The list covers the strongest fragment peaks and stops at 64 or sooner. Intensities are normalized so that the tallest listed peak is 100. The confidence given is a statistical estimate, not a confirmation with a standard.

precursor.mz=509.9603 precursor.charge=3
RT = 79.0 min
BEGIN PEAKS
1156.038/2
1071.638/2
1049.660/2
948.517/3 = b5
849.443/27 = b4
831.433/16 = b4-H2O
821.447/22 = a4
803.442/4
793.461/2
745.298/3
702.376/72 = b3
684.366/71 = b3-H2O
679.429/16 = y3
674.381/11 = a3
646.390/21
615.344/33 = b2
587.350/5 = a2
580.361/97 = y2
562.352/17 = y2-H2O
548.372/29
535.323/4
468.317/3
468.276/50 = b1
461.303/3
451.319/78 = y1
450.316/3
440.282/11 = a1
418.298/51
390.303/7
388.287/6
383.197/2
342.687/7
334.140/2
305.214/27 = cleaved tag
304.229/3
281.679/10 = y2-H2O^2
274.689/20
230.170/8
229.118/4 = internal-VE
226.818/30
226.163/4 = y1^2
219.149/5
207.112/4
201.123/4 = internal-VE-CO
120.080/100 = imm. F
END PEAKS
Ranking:
* [+304.2071]-YFSFVEK[+304.2071] (almost certain)
PTMs: a TMTpro tag on the N-terminus and a TMTpro tag on K7
Matched intensity: 75%
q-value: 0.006
Taxon: Bdellovibrio bacteriovorus
Order not shown by the fragments: none

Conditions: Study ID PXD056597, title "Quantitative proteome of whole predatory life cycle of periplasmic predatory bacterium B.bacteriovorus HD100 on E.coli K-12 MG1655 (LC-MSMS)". organism=Bdellovibrio bacteriovorus HD100. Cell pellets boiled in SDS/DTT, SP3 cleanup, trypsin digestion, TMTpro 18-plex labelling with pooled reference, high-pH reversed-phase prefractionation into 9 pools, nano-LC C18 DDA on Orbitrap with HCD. Recorded for this sample: strain: HD100 and K-12 MG1655; material: cell pellet; genotype: wild type; medium: Ca/HEPES buffer. enzyme=trypsin. MS used: Orbitrap Fusion Lumos.